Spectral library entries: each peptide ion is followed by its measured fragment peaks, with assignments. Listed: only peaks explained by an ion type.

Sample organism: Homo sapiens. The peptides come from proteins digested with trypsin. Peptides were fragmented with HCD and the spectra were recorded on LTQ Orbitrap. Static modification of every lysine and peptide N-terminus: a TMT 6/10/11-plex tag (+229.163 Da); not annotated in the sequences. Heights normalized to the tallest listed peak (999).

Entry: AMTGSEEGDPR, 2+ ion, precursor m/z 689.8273
m=272.172 i=999 [y(2)]
m=175.119 i=353 [y(1)]
m=230.171 i=253 [tag ion]
m=255.145 i=141 [y(2)-NH3]
m=1107.481 i=135 [b(9)]
m=301.208 i=111 [b(1)]
m=432.248 i=64 [b(2)]
m=158.092 i=52 [y(1)-NH3]
m=187.072 i=48 [int. EG]
m=273.213 i=47 [a(1)]
m=806.395 i=45 [b(6)]
m=112.087 i=42 [imm R-NH3]
m=533.297 i=35 [b(3)]
m=590.318 i=34 [b(4)]
m=159.076 i=30 [int. TG]
m=778.393 i=30 [a(6)]
m=254.162 i=28 [y(2)-H2O]
m=677.347 i=26 [b(5)]
m=992.455 i=26 [b(8)]
m=505.300 i=25 [a(3)]
Assignment confidence: 0.99

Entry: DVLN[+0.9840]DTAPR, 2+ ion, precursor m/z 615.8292
m=230.170 i=999 [tag ion]
m=255.146 i=541 [y(2)-NH3]
m=787.403 i=498 [b(5)]
m=175.119 i=427 [y(1)]
m=345.197 i=368 [b(1)]
m=672.378 i=254 [b(4)]
m=559.285 i=237 [y(5)]
m=272.172 i=221 [y(2)]
m=158.093 i=166 [y(1)-NH3]
m=886.463 i=162 [y(8)]
m=888.453 i=139 [b(6)]
m=112.087 i=138 [imm R-NH3]
m=557.350 i=131 [b(3)]
m=416.270 i=113 [a(2)]
m=317.202 i=113 [a(1)]
m=343.209 i=96 [y(3)]
Assignment confidence: 0.98

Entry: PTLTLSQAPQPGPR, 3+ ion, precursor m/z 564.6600
m=651.358 i=999 [y(6)]
m=175.119 i=757 [y(1)]
m=642.403 i=752 [b(4)]
m=426.246 i=606 [y(4)]
m=230.171 i=550 [tag ion]
m=541.355 i=446 [b(3)]
m=624.393 i=417 [b(4)-H2O]
m=409.220 i=367 [y(4)-NH3]
m=722.395 i=282 [y(7)]
m=428.272 i=264 [b(2)]
m=158.092 i=257 [y(1)-NH3]
m=755.487 i=224 [b(5)]
m=226.119 i=221 [int. PQ]
m=824.509 i=170 [b(6)-H2O]
m=215.139 i=148 [int. TL]
m=216.098 i=119 [int. SQ]
m=513.361 i=112 [a(3)]
m=255.146 i=111 [y(2)-NH3]
m=842.518 i=103 [b(6)]
m=112.087 i=92 [imm R-NH3]
m=937.487 i=91 [y(9)]
m=737.476 i=87 [b(5)-H2O]
m=198.124 i=81 [int. PQ-CO]
m=850.455 i=80 [y(8)]
Assignment confidence: 0.99